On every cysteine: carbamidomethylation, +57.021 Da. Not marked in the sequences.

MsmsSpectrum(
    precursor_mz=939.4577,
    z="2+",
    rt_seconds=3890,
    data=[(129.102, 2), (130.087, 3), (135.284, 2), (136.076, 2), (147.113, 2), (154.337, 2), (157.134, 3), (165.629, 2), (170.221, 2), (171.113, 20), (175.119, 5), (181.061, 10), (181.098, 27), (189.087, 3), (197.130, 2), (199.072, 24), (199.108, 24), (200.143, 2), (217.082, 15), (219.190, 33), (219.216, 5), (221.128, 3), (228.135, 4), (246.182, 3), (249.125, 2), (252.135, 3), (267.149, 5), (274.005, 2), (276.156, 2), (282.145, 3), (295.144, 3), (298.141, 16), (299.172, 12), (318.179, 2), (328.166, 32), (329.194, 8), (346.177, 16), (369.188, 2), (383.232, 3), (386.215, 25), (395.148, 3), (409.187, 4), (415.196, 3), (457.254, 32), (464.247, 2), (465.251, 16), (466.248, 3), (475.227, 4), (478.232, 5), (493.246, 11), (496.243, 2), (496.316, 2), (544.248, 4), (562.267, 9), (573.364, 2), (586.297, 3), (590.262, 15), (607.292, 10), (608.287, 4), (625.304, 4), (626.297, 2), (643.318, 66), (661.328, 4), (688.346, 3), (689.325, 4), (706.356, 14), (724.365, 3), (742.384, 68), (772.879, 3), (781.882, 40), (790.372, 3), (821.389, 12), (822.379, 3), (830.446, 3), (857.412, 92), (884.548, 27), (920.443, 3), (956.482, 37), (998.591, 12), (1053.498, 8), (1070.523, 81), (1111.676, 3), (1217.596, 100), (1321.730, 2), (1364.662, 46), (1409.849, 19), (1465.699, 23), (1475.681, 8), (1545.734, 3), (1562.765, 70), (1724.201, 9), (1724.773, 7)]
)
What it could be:
- ESVPTFFNVDVGEAGPGR - 99%
Mods: none | Elemental formula: C83H124N22O28 | Source protein: Filamin-A (cher, Q9VEN1) | Location: 1045-1062 | Observed mass: 1876.901 Da | Order not fixed by the main ion series: E1-S2, P16-G17
Labelled peaks:
- y1, 175.119
- y3, 329.194
- y4, 386.215
- y5, 457.254
- y6, 586.297
- y7, 643.318
- y8, 742.384
- y9, 857.412
- y10, 956.482
- y11, 1070.523
- y12, 1217.596
- y13, 1364.662
- y14, 1465.699
- y15, 1562.765
- y15++, 781.882
- b2, 217.082
- b6, 661.328
- y4-NH3, 369.188
- y7-H2O, 625.304
- y7-NH3, 626.297
- y11-NH3, 1053.498
- y15-NH3, 1545.734
- y15-H2O++, 772.879
- b2-H2O, 199.072
- b3-H2O, 298.141
- b5-H2O, 496.243
- b7-H2O, 790.372
- b14-NH3, 1475.681
- a2, 189.087
- int. PT-CO, 171.113
- int. PT-H2O, 181.098
- int. VP, 197.130
- int. PT, 199.108
- int. TF-CO, 221.128
- int. TF, 249.125
- int. FF-CO, 267.149
- int. FF, 295.144
- int. PTF-H2O, 328.166
- int. PTF, 346.177
- int. FFN, 409.187
- int. PTFF, 493.246
- int. PTFFN, 607.292
- int. PTFFNV, 706.356

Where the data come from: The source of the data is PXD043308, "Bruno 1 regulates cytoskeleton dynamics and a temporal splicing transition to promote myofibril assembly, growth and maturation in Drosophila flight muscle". The sample was sourced from Drosophila melanogaster. Recorded for this sample: material: flight muscle. Protease: trypsin. Mass spectrometer: Q Exactive HF. Fragmentation method: HCD.